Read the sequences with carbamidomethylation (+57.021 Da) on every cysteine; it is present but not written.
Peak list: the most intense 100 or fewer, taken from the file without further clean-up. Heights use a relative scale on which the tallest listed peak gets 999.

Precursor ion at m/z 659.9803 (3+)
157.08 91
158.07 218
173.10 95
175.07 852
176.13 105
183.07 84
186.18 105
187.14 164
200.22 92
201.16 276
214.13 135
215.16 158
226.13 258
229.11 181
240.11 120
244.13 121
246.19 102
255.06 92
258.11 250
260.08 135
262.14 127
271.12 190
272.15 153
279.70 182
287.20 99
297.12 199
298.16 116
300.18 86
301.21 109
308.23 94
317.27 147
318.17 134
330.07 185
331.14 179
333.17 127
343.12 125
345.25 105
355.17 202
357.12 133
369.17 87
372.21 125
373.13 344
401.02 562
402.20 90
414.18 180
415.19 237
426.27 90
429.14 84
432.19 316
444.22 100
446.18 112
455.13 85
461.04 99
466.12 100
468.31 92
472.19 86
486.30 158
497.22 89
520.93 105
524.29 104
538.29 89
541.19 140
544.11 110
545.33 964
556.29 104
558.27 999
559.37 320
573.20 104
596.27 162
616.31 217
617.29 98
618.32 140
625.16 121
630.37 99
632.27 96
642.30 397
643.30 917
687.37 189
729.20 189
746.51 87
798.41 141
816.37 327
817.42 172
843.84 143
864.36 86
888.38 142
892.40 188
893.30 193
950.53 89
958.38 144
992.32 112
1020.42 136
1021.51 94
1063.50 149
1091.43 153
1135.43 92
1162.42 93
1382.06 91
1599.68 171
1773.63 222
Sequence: AGYSLRDEQAAEEPQASR
Match confidence: 0.99
Elemental formula: C81H128N26O32; Error: +0.1 ppm; Cleavages seen: 11 of 17; Protein: Zinc/cadmium/lead-transporting P-type ATPase (zntA, P37617); Protein positions: 107-124
Fragment matches: 157.08: y1-H2O+, 158.07: y1-NH3+, 175.07: y1+, 244.13: y2-H2O+, 262.14: y2+, 279.70: y5++, 333.17: y3+, 444.22: y4-NH3+ or y8++, 558.27: y5+, 559.37: y5+ M+1, 630.37: b6-H2O+, 687.37: y6+, 798.41: y7-H2O+, 816.37: y7+, 817.42: y7+ M+1, 843.84: y15++, 864.36: a8+, 892.40: b8+, 958.38: y9+, 1020.42: b9+, 1021.51: b9+ M+1, 1091.43: b10+, 1599.68: y14+

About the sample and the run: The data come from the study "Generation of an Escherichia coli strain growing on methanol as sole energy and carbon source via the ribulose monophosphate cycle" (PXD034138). Species sampled: Escherichia coli. Sample details: material: cells. Peptides were produced with trypsin as the protease. Instrument | Orbitrap Fusion Lumos. Low-resolution MS/MS; allow 0.5 m/z on fragment masses.